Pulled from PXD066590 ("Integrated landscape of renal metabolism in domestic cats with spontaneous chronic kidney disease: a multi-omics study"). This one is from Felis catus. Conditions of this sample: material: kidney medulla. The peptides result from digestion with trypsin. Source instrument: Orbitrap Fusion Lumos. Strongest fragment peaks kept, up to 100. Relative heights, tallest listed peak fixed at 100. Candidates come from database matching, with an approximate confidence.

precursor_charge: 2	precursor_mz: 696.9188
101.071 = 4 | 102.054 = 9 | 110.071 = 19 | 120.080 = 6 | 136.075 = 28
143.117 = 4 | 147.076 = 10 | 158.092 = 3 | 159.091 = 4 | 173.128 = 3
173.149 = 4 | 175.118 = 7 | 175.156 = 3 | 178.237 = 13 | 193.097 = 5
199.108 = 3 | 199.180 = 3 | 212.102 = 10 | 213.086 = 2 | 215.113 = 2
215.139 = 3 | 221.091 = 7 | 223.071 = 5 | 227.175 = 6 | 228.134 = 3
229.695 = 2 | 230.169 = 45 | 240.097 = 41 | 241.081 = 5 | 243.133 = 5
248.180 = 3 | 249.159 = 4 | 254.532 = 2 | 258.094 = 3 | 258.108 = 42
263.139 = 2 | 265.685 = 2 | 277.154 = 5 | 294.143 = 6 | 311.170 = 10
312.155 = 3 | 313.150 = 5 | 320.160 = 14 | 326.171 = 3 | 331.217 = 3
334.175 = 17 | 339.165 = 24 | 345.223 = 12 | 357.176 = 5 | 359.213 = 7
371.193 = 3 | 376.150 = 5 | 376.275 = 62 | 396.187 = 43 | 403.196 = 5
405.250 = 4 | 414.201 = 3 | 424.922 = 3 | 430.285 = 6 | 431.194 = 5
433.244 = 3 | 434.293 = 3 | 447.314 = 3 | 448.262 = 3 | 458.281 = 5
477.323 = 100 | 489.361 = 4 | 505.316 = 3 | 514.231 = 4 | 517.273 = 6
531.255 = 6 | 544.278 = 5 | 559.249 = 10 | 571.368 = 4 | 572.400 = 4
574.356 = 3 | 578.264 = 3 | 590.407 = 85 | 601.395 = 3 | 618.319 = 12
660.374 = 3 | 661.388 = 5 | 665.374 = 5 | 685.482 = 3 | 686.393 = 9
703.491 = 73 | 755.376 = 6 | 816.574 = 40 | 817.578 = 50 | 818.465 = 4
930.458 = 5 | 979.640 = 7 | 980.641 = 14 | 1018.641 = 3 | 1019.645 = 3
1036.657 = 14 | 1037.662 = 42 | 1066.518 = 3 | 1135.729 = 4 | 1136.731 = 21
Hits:
1. EQVGYLLLTK[+229.1629] 99%
Modified residues: a TMT 6/10/11-plex tag on K10
Molecular formula: C62[13C]4H110N13[15N]O18
Mass error: +0.2 ppm
Share of listed intensity explained: 63%
Backbone bonds with an ion: 8 of 9
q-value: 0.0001
Peak annotations: y2+ at 477.323; y3+ at 590.407; y4+ at 703.491; y1+ at 376.275; cleaved tag at 230.169; b4-H2O+ at 396.187; b2+ at 258.108; b2-H2O+ at 240.097; y5+ at 816.574; imm. Y at 136.075; b3-H2O+ at 339.165; internal GYL at 334.175; y7+ at 1036.657; internal VGY at 320.160; b5-H2O+ at 559.249; a1+ at 102.054; y6+ at 979.640; internal GY at 221.091; internal LL at 227.175; b3+ at 357.176; internal YL at 277.154; b2-NH3+ at 241.081; internal GY-CO at 193.097; y8+ at 1135.729; internal YL-CO at 249.159; imm. Q at 101.071; y3-H2O+ at 572.400; b4+ at 414.201; y7-H2O+ 13C at 1019.645; y7-H2O+ at 1018.641; internal VGYL at 433.244; internal LL-CO at 199.180; internal LT at 215.139; y4-H2O+ at 685.482; internal QV at 228.134